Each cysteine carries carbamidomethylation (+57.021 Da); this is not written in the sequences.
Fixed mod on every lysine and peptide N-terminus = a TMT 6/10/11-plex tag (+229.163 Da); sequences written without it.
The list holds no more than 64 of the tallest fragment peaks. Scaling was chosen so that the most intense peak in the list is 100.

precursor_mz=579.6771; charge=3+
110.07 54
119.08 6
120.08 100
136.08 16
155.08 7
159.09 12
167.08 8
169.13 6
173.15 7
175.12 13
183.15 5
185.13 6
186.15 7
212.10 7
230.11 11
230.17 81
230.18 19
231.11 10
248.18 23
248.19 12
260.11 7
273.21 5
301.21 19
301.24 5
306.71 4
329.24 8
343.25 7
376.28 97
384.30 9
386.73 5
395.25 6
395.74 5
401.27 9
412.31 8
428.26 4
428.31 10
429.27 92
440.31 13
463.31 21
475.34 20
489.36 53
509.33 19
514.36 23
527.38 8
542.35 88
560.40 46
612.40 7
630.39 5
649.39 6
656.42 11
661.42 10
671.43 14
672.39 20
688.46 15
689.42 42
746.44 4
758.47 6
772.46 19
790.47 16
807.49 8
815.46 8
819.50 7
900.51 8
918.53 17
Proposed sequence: AQIFTQMQALK [near certain, 99%]
PTMs: only the fixed ones; Monoisotopic mass: 1736.0061 Da; Error: +2.0 ppm; Share of listed intensity explained: 66%; Cleavages seen: 10 of 10; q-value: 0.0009; Protein's organism: Homo sapiens; Residues the ladder does not order: none
Peak annotations: 120.08 -> F immonium; 185.13 -> int. AL; 212.10 -> int. TQ-H2O; 230.11 -> int. TQ; 230.17 -> tag ion; 260.11 -> int. QM; 273.21 -> a1; 301.21 -> b1; 376.28 -> y1; 401.27 -> a2; 429.27 -> b2; 489.36 -> y2; 514.36 -> a3; 542.35 -> b3; 560.40 -> y3; 661.42 -> a4; 671.43 -> y4-NH3; 672.39 -> b4-NH3; 688.46 -> y4; 689.42 -> b4; 772.46 -> b5-H2O; 790.47 -> b5; 819.50 -> y5; 900.51 -> b6-H2O; 918.53 -> b6

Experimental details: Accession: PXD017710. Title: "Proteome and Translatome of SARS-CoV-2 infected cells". Sample from Homo sapiens. Sample details: run type: fraction series; material: cells; fraction: 8. Digestion enzyme: trypsin. Instrument: Q Exactive HF (fragmentation by HCD).